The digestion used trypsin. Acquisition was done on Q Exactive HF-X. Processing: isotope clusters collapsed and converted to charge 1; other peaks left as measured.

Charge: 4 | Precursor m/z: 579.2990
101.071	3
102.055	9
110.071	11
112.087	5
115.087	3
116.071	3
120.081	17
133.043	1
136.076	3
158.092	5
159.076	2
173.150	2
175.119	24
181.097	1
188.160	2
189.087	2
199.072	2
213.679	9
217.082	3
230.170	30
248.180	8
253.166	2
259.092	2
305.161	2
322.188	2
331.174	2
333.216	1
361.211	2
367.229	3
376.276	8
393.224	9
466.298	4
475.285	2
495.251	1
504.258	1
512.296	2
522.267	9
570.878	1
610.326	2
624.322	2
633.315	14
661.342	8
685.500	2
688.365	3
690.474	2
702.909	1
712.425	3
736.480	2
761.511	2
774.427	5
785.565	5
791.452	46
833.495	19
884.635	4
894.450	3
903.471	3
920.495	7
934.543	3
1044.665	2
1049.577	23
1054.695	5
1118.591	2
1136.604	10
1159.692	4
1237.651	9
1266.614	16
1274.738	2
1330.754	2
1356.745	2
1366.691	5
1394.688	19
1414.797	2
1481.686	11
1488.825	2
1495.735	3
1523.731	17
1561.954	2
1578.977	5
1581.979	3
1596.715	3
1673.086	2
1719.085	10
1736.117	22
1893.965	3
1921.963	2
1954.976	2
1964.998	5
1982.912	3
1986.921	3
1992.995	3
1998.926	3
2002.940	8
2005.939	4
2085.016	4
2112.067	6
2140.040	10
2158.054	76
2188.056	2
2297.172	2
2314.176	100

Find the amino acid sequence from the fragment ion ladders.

For the precursor at m/z 579.2990 in charge state 4+, the neutral mass is 2313.167 Da.

The y series goes from the C-terminus, and its starting value is water plus a proton (19.018):
y1 175.119: +156.101 = R
y2 322.188: +147.069 = F
y3 393.224: +71.036 = A
y4 522.267: +129.043 = E
y6 791.452: +269.185 = a gap (could be L/I + R, in either order)
y7 920.495: +129.043 = E
y(n) 1481.686: +561.191 = an unassigned stretch
y(n) 1596.715: +115.029 = D
From the last y ion up to MH+: 717.46 = a gap (could be K(+229.16) + M, after taking off the terminal +229.16, in either order)

Stepping through the b ions from the N-terminus, beginning from a proton (1.007):
b1 361.211: +360.204 = M with the terminal +229.16
b3 833.495: +472.284 = a gap (could be D + K(+229.16), in either order)
b4 934.543: +101.048 = T
b5 1049.577: +115.034 = D
b6 1136.604: +87.027 = S
b8 1394.688: +258.084 = maybe E + E
b9 1523.731: +129.043 = E
b(n) 1921.963: +398.232 = an unassigned stretch
b(n) 1992.995: +71.032 = A
How far from the last b ion to MH+ minus water? 303.17 = a gap (could be F + R, in either order)

The complement of y 1596.715 lies 357.26 from b 361.211: K(+229.16)

From these steps alone: [+229.1629]-MK[+229.1629]DTDS<gap 258.084>E<gap 269.185>EAFR.

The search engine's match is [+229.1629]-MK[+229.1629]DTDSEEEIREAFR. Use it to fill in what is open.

EE accounts for the 258.084 gap (calc. 258.085).
IR accounts for the 269.185 gap (calc. 269.185).
Total: 2313.168 Da calculated, 2313.167 Da from the precursor.

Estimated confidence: very high, 99%
Ion assignments: 102.055 is E immonium | 112.087 is R-NH3 immonium | 120.081 is F immonium | 158.092 is y1-NH3 | 175.119 is y1 | 230.170 is whole tag | 305.161 is y2-NH3 | 322.188 is y2 | 331.174 is y5-NH3 2+ | 333.216 is a1 | 361.211 is b1 | 393.224 is y3 | 504.258 is y4-H2O | 522.267 is y4 | 624.322 is b7-H2O 2+ | 661.342 is y5-NH3 | 690.474 is a2 | 774.427 is y6-NH3 | 791.452 is y6 | 833.495 is b3 | 903.471 is y7-NH3 | 920.495 is y7 | 934.543 is b4 | 1049.577 is b5 | 1118.591 is b6-H2O | 1136.604 is b6 | 1366.691 is a8 | 1394.688 is b8 | 1481.686 is y12 | 1495.735 is a9 | 1523.731 is b9 | 1596.715 is y13 | 1893.965 is a12 | 1921.963 is b12 | 1964.998 is a13 | 1992.995 is b13 | 2314.176 is precursor